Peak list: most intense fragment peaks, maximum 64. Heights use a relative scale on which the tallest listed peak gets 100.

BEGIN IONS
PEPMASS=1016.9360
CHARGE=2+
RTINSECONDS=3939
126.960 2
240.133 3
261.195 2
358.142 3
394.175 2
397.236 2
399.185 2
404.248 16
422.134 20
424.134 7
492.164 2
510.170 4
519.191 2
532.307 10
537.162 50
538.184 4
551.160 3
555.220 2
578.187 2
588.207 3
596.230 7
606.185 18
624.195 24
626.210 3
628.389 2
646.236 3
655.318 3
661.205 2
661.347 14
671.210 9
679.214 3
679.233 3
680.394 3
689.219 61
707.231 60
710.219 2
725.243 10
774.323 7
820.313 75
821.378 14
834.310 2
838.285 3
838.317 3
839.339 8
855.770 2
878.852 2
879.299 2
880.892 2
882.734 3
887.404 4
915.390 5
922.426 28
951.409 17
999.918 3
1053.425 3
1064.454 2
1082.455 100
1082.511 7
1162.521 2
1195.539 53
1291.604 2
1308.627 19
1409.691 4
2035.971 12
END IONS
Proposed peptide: [Gln->pyro-Glu]-QYM[Oxidation]DSTLIC[Carbamidomethyl]TC[Carbamidomethyl]EGASGIK
Chance of being right: 0.99
Mods: cyclisation to pyroglutamate on the N-terminus, oxidation on M3, carbamidomethylation on C9 and carbamidomethylation on C11
Calculated mass: 2031.8588 Da
Mass error: -0.6 ppm
Share of listed intensity explained: 73%
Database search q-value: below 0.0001
Source protein: Fibronectin (LOC113044581, A0A6P6JME4)
Position in protein: 72-89
Observed mass: 2031.857 Da
Peak identities: 404.248: y4, 422.134: b3, 532.307: y6, 537.162: b4, 551.160: internal C[Carbamidomethyl]TC[Carbamidomethyl]E, 606.185: b5-H2O, 624.195: b5, 661.347: y7, 707.231: b6-H2O, 725.243: b6, 774.323: b7-CH4SO, 820.313: b7-H2O, 821.378: y8, 838.317: b7, 922.426: y9, 951.409: b8, 1064.454: y10-H2O, 1082.455: y10, 1195.539: y11, 1291.604: y12-NH3, 1308.627: y12

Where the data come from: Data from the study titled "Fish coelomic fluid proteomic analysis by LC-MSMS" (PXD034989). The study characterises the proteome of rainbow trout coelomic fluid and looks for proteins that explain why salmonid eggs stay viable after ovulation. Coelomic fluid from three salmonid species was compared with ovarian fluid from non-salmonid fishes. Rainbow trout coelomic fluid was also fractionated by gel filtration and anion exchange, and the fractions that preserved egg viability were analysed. The proteins were cleaved with trypsin. Acquisition was done on timsTOF Pro.